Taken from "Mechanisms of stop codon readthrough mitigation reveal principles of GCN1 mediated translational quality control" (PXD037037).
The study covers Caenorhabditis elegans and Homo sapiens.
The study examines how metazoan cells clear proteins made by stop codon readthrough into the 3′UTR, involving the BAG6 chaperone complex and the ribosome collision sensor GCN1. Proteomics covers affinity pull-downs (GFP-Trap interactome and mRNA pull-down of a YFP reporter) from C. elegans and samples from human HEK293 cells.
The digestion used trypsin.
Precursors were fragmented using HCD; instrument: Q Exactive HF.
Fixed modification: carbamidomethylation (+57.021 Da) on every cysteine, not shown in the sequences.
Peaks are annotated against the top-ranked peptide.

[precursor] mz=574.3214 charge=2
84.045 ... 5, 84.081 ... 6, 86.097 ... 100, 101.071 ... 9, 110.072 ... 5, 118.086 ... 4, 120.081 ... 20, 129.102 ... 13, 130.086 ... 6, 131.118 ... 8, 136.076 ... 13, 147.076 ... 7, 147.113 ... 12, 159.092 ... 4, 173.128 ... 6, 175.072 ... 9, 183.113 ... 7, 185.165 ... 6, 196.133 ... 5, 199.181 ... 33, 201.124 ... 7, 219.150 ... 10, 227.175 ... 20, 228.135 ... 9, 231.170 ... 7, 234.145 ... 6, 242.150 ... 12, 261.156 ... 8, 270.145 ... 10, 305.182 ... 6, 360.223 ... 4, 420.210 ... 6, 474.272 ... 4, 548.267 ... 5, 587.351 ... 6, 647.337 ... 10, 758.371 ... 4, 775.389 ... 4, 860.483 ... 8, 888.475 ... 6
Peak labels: {"y1 +K": 147.113, "y2 +N": 261.156, "y3 +V": 360.223, "y4 +N": 474.272, "y5 +I": 587.351, "y8 +SSV": 860.483, "b2 +SS": 175.072, "y1-H2O": 129.102, "y1-NH3": 130.086, "b3-H2O": 270.145, "a2": 147.076, "internal SL-CO": 173.128, "internal SL-H2O": 183.113, "internal SL": 201.124, "internal IN": 228.135, "Imm-K-NH3": 84.081, "Imm-L/I": 86.097}
Likeliest peptide: SSLSSVINVNK
Reliability: 0.99
Calculated monoisotopic mass: 1146.6245 Da | Error: +3.3 ppm | Bond coverage: 7 of 10 | From protein: C-type LECtin (clec-222, O62024) | Location: 144-154